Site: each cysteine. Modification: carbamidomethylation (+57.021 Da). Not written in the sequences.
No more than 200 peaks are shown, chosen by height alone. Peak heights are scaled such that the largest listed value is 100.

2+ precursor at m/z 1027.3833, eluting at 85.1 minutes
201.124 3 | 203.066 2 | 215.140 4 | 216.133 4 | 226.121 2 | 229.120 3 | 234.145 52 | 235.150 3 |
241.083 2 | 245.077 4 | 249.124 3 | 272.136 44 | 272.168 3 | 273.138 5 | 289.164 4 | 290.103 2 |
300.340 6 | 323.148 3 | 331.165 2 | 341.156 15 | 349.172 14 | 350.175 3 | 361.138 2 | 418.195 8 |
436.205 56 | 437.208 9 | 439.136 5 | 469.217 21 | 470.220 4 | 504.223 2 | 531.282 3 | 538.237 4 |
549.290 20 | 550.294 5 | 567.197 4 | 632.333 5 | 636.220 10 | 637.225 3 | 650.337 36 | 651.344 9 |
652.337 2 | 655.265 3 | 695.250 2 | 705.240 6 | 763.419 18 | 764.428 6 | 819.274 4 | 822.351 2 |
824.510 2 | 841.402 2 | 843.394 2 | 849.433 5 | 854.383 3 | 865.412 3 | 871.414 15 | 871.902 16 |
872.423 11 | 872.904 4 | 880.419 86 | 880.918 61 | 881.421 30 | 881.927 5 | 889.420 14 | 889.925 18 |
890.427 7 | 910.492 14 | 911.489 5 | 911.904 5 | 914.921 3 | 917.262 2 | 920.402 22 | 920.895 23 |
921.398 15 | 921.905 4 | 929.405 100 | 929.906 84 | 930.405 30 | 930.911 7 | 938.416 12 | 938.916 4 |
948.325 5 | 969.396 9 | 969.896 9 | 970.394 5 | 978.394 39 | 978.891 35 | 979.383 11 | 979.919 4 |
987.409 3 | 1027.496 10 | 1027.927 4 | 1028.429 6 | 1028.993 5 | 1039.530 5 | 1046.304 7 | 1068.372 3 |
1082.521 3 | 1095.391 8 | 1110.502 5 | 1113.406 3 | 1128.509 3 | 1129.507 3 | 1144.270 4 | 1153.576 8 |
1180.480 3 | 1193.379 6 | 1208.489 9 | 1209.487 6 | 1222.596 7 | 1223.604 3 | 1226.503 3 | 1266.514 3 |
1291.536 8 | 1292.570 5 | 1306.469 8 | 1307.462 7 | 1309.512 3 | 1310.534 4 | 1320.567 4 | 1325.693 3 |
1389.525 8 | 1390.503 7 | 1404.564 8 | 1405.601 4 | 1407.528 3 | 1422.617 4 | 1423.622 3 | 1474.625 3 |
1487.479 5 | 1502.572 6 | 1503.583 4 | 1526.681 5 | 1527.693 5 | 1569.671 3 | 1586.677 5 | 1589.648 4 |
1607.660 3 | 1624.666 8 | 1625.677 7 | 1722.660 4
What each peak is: y2 +SK 234.145, y3 +D 349.172, y4 +S 436.205, y5 +I 549.290, y6 +T 650.337, y7 +L 763.419, y8 +F 910.492, y9 +E 1039.530, y10 +N 1153.576, y11 +S[Phospho] 1320.567, b2 +RD 272.136, b3 +S[Phospho] 439.136, b4 +Q 567.197, b8 1144.270, y2-H2O 216.133, y3-H2O 331.165, y4-H2O 418.195, y5-H2O 531.282, y6-H2O 632.333, y11-H3PO4 1222.596, b3-H3PO4 341.156, b4-H3PO4 469.217, b5-H3PO4 636.220, b7-H3PO4 917.262, b8-H3PO4 1046.304, b9-H3PO4 1193.379, b10-H3PO4 1306.469, b11-H2O 1487.479, b14-H3PO4 1722.660, precursor-H3PO4++ 978.394, internal IS 201.124, internal SD 203.066, internal LT 215.140, y2 13C 235.150, b2 13C 273.138, y3 13C 350.175, y4 13C 437.208, b4-H3PO4 13C 470.220, y5 13C 550.294, b5-H3PO4 13C 637.225, y6 13C 651.344, y7 13C 764.428, y8 13C 911.489, precursor-H3PO4++ 13C 978.891, y11-H3PO4 13C 1223.604, b10-H3PO4 13C 1307.462
Putative peptide: RDS[Phospho]QS[Phospho]S[Phospho]NEFLTISDSK
P(correct): 0.98
PTMs: phosphorylation on S3, phosphorylation on S5 and phosphorylation on S6
Elemental formula: C74H123N22O40P3
Precursor error: +2.0 ppm
Intensity explained: 38%
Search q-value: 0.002
Observed mass: 2052.752 Da

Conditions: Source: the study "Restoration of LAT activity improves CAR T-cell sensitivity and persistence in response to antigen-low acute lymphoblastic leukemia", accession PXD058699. Origin (species): Homo sapiens. Sample details: strain: Jurkat (CD22BBz CAR clone) co-incubated with NALM6; material: cells; time: 15 min co-incubation; extract: phosphopeptides (TiO2 and Fe-NTA enrichment); fraction: high pH fraction 6. The protease here was trypsin. Instrument = Q Exactive HF-X; fragmentation = HCD.